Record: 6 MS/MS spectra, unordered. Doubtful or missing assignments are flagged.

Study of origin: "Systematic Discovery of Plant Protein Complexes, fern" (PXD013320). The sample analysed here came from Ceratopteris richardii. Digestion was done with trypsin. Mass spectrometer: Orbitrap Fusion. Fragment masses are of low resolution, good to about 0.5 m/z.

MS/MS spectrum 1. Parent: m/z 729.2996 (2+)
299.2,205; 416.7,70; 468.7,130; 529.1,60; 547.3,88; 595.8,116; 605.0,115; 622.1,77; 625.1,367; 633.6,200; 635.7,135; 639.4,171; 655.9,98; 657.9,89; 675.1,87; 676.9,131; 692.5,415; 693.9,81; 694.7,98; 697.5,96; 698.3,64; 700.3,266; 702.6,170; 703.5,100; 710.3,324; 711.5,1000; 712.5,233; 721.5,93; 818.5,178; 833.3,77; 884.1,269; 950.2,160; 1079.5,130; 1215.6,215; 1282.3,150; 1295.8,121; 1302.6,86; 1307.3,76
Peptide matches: none found
Precursor neutral mass: 1456.585 Da

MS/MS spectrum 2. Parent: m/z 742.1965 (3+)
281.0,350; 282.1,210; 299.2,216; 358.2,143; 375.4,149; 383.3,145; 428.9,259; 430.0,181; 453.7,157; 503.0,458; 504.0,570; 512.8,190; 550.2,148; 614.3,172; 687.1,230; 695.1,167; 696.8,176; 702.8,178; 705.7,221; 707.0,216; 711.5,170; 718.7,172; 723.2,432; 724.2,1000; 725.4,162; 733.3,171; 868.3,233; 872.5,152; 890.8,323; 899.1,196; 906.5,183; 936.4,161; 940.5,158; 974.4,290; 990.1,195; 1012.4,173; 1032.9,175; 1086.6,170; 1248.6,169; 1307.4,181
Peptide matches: no reliable match
Precursor neutral mass: 2223.568 Da

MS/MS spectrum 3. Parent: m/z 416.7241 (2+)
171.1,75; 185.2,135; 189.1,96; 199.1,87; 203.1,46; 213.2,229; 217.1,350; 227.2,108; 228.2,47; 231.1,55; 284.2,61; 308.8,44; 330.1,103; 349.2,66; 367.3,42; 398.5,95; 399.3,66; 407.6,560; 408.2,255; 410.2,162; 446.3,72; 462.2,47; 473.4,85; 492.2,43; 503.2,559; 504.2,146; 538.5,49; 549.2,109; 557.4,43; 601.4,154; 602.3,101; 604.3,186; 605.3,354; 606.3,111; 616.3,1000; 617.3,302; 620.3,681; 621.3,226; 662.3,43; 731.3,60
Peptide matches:
* TDIGGLEK - 0.85
Formula: C35H61N9O14
Precursor neutral mass: 831.434 Da
Marked peaks:
* 189.1 = a2
* 199.1 = b2-18
* 217.1 = b2
* 308.8 = y6^2
* 330.1 = b3
* 407.6 = parent-18^2
* 446.3 = y4
* 503.2 = y5
* 504.2 = y5 iso1
* 557.4 = b6
* 616.3 = y6
* 617.3 = y6 iso1
* 731.3 = y7

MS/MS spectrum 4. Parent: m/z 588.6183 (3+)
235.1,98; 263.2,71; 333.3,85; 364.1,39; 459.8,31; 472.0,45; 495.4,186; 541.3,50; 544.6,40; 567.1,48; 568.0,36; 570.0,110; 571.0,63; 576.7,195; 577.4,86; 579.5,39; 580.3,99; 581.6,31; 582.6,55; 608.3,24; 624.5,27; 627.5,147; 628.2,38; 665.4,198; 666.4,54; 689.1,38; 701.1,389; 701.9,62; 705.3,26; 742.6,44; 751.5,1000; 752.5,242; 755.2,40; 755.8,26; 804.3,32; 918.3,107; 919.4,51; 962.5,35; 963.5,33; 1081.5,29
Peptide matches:
* DFTFDPVNYPANHVK - 0.95
Formula: C82H114N20O24
Precursor neutral mass: 1762.833 Da
Marked peaks:
* 235.1 = a2
* 263.2 = b2
* 333.3 = y6^2
* 364.1 = b3
* 459.8 = b8-18^2
* 472.0 = y8^2
* 495.4 = y13-18^3
* 541.3 = b9-18^2
* 570.0 = y10^2
* 608.3 = b5-18
* 627.5 = y11^2
* 665.4 = y6
* 666.4 = y6 iso1
* 701.1 = y12^2
* 705.3 = b6-18
* 751.5 = y13^2
* 804.3 = b7-18
* 918.3 = b8-18
* 919.4 = b8-18 iso1
* 1081.5 = b9-18

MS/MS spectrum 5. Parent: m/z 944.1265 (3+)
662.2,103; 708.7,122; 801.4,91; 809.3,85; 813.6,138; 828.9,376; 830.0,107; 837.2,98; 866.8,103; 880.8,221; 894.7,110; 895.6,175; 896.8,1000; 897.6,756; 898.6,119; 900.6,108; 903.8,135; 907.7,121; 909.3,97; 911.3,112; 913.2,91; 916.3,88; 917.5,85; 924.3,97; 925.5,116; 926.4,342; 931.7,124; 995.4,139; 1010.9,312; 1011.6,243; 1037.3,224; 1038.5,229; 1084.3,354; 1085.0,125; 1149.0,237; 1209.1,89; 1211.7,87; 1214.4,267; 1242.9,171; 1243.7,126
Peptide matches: no peptide assigned
Precursor neutral mass: 2829.358 Da

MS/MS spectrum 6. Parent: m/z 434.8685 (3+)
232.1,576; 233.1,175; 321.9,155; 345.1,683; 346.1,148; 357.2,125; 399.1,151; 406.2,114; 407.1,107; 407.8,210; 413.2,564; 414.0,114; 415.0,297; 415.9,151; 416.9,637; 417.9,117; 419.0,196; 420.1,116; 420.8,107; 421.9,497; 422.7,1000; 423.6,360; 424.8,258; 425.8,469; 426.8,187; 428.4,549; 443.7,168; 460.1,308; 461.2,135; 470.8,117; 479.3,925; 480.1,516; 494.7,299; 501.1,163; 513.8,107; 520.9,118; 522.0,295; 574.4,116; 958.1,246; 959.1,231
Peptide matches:
* C[Carbamidomethyl]ALDHMLDAQK as its M+1 isotope - 0.35
Precursor neutral mass: 1301.584 Da (M+1 peak)
Marked peaks:
* 232.1 = b2
* 345.1 = b3
* 421.9 = y7^2
* 460.1 = b4
* 574.4 = y5